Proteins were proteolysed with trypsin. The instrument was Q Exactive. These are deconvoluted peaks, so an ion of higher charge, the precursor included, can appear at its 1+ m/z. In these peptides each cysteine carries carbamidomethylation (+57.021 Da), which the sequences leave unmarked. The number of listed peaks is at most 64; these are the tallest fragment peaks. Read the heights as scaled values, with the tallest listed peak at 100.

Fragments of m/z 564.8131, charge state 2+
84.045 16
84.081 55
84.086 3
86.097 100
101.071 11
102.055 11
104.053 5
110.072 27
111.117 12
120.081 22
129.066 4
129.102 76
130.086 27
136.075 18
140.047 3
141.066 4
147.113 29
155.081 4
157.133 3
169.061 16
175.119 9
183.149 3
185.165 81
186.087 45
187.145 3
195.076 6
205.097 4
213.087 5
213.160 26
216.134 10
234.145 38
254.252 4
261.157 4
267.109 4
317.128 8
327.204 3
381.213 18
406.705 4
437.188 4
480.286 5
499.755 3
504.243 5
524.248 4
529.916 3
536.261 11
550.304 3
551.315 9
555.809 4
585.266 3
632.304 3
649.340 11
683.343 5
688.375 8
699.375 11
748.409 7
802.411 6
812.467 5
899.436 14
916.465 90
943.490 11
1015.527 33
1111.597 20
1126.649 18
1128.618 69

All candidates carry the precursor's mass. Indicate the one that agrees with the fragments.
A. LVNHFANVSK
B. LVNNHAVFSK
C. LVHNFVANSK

Select B (LVNNHAVFSK). b and y ion matches: 7 for A, 13 for B and 5 for C.

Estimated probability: 0.99
Peaks accounted for: {"84.08": "Imm-K-NH3", "86.10": "Imm-L/I", "110.07": "Imm-H", "120.08": "Imm-F", "129.10": "y1-H2O", "130.09": "y1-NH3", "147.11": "y1", "185.17": "a2", "213.16": "b2", "216.13": "y2-H2O", "234.15": "y2", "327.20": "b3", "381.21": "y3", "437.19": "int(NNHA)", "480.29": "y4", "499.76": "y9-NH3++", "551.32": "y5", "555.81": "precursor-H2O++", "632.30": "b6-NH3", "649.34": "b6", "688.38": "y6", "748.41": "b7", "802.41": "y7", "899.44": "y8-NH3", "916.47": "y8", "1015.53": "y9", "1128.62": "precursor"}